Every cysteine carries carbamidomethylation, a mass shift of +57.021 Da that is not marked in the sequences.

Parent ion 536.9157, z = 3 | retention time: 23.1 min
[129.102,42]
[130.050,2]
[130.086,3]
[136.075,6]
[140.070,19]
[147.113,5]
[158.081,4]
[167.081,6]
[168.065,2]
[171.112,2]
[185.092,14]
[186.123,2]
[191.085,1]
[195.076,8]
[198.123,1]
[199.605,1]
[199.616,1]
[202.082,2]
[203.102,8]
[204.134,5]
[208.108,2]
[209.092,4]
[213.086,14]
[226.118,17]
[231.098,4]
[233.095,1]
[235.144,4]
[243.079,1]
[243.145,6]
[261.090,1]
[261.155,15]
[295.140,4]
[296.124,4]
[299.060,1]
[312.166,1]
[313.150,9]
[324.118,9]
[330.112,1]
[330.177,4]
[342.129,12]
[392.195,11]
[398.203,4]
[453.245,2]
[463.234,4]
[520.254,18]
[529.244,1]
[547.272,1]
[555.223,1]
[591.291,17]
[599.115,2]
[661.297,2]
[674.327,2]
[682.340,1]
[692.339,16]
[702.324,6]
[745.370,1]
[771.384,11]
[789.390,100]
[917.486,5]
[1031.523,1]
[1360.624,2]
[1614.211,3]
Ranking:
1. ETEMSNKPTAGAMGGK	secure
PTMs: none | Elemental formula: C64H109N19O25S2 | Calculated mass: 1607.7283 Da | Error: -1.9 ppm | Matched intensity: 69% | Backbone bonds with an ion: 12 of 15 | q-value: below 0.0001 | Protein: Putative crp1/csrp1/crip1 (G4VJG3) | Organism: Schistosoma mansoni | Precursor neutral mass: 1607.725 Da | Residues whose order the peaks leave open: E1-T2, E3-S5
Annotated peaks: y9 = 789.390, y1-H2O = 129.102, y6 = 520.254, y7 = 591.291, y8 = 692.339, y3 = 261.155, b2-H2O = 213.086, b3-H2O = 342.129, y4 = 392.195, y9-H2O = 771.384, a2 = 203.102, y3-H2O = 243.145, y2 = 204.134, y1 = 147.113, y10 = 917.486, y5 = 463.234, int. PTAGA = 398.203, b2 = 231.098, int. SNK = 330.177, y1-NH3 = 130.086, y14-H2O = 1360.624, int. SN = 202.082, y8-H2O = 674.327, y2-H2O = 186.123, int. PTAGAM = 529.244, int. EM-H2O = 243.079, int. EM-CO = 233.095, int. EM = 261.090, y11 = 1031.523, int. SNK-H2O = 312.166

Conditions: Sampled organism(s): Schistosoma mansoni. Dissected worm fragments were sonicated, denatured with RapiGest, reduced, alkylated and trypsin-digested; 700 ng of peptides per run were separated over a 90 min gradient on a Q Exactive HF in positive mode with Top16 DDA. The proteins had been digested by trypsin. Instrument of acquisition: Q Exactive HF.